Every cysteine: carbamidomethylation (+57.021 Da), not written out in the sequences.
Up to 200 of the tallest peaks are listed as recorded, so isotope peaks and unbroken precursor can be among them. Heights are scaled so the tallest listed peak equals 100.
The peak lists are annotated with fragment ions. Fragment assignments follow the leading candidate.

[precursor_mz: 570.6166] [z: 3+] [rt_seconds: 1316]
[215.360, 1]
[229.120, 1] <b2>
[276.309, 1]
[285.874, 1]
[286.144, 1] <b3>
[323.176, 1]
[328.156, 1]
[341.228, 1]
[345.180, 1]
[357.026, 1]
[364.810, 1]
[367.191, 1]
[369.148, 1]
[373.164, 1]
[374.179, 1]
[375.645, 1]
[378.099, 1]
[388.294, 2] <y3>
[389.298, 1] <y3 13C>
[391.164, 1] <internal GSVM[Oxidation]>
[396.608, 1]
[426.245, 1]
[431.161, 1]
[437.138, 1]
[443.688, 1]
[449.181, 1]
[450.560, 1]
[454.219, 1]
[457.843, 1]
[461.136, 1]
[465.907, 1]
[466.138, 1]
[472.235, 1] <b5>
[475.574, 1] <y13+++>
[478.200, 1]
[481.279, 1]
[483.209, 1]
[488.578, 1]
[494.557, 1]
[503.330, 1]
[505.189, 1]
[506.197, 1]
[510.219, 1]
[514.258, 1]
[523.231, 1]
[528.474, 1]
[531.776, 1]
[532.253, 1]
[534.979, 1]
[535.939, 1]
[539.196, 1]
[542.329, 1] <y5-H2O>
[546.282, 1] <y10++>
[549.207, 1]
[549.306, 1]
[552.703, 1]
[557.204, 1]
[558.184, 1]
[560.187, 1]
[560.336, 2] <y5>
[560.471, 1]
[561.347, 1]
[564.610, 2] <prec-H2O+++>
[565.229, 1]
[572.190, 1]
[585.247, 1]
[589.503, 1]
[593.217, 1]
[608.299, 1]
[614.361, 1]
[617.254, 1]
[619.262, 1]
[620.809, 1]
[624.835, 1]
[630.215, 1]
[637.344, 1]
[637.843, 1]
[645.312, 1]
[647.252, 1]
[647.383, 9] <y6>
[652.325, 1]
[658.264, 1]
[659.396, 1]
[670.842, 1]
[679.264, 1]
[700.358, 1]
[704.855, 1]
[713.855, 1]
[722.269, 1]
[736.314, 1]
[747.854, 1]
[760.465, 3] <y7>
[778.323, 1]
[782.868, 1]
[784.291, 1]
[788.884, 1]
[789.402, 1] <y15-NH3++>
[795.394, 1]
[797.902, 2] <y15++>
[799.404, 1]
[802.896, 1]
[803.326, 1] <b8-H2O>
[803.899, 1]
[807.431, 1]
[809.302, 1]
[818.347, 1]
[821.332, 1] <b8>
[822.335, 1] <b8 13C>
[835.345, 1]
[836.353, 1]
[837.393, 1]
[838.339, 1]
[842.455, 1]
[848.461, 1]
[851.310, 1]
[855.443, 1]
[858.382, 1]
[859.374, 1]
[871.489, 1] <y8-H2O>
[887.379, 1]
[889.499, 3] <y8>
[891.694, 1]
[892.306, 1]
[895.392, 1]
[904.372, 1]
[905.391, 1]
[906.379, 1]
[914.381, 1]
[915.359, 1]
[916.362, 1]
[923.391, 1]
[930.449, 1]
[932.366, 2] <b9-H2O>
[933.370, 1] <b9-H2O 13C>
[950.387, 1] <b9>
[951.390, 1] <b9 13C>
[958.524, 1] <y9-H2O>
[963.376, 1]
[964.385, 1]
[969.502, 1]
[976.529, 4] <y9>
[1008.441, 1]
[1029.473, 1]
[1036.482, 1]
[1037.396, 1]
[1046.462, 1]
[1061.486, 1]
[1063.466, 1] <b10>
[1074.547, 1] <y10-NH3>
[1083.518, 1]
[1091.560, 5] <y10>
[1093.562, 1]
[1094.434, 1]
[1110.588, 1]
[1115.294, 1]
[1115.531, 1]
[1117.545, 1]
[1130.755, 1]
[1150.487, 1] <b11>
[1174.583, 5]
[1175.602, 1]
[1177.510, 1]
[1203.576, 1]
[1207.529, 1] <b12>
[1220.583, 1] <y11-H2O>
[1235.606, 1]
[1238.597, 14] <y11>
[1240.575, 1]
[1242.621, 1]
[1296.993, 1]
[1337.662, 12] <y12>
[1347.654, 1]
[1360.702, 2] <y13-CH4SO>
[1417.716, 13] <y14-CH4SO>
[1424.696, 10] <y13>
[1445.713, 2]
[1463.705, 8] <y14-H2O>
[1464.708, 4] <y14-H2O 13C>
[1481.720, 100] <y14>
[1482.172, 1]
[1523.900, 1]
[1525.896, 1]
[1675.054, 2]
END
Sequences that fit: {"DLGSVM[Oxidation]DSELSGDLKK": "99%"}
PTMs: oxidation on M6; Formula: C70H120N18O29S; Precursor error: +5.3 ppm; Backbone bonds with an ion: 13 of 15; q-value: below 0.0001; Stretches of unproven order: L14-K16

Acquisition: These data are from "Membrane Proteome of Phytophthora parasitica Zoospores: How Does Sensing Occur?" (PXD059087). Sample source (organism): Phytophthora nicotianae. Flagella and cell bodies separated, membrane proteins enriched (Mem-PER kit), SDS-PAGE gel bands trypsin-digested, C18 desalted; nanoElute C18 Aurora column, timsTOF Pro, positive DDA-PASEF, PEAKS label-free quantification. Recorded for this sample: material: zoospore flagella membrane fraction; time: zoospore stage; medium: V8 liquid medium, then 2% water agar for 7 days, zoospores released in water; extract: membrane-enriched (Mem-PER), SDS-PAGE gel band in-gel tryptic digest. Proteins were subjected to digestion with trypsin. The peptides were measured on timsTOF Pro.